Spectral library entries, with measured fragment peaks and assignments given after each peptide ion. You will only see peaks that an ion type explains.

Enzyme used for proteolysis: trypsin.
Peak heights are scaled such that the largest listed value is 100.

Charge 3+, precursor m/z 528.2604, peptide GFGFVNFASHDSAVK
110.071 3 imm H
120.081 100 imm F
130.087 9 y1-17
147.113 15 y1
177.102 100 a2
205.097 30 b2
214.119 8 internal VN
234.124 6 a3
253.092 2 internal HD
262.119 10 b3
340.123 3 internal SHD
361.185 4 internal FVN
404.253 6 y4
411.165 3 internal ASHD
519.276 6 y5
656.336 8 y6
743.369 17 y7
814.405 22 y8
961.475 17 y9
1075.516 16 y10
1174.588 6 y11
1378.682 3 y13
Certainty: 0.99